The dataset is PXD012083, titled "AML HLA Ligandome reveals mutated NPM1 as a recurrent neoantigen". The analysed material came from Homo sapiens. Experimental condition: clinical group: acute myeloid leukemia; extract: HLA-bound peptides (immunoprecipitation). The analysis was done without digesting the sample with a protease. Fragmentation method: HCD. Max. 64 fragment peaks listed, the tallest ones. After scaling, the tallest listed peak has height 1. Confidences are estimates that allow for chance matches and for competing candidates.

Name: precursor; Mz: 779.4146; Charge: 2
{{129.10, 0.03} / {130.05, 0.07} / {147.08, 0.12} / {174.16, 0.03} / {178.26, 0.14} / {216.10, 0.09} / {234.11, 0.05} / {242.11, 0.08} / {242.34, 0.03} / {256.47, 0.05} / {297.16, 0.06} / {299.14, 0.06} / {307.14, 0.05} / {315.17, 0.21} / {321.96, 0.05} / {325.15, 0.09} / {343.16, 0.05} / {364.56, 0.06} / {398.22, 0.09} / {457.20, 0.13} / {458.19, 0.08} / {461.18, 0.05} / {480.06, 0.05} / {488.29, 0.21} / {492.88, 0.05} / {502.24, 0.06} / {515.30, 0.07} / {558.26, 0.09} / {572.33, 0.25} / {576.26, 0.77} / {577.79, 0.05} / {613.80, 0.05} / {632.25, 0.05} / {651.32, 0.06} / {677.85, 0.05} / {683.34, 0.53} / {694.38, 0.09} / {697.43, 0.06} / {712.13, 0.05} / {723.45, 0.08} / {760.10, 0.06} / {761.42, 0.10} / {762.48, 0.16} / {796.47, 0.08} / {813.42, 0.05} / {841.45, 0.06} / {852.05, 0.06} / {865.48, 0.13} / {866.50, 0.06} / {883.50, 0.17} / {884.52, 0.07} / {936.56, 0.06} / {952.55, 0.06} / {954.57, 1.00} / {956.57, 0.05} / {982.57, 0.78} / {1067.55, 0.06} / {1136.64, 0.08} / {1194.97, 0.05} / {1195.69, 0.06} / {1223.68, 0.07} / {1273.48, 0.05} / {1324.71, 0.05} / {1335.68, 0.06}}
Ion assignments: y2-H2O = 216.10 | y2 = 234.11 | internal PGS = 242.11 | internal PGST = 343.16 | internal PGSTN = 457.20 | b5 = 515.30 | y6-H2O = 558.26 | y6 = 576.26 | b8 = 796.47 | b9-H2O = 865.48 | b9 = 883.50 | a10 = 954.57 | b10 = 982.57 | b12 = 1136.64 | a13 = 1195.69 | b13 = 1223.68 | b14 = 1324.71
Proposed sequence: RTVGTPIASVPGSTNT (good, 90%)
Modifications: none; Calculated monoisotopic mass: 1556.8158 Da; Bonds covered: 7 of 15; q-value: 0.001; Protein match: 26S proteasome non-ATPase regulatory subunit 1 (PSMD1, Q99460); Position in protein: 269-284; Precursor neutral mass: 1556.815 Da; Order not fixed by the main ion series: R1-T5, P6-A8, P11-G12, N15-T16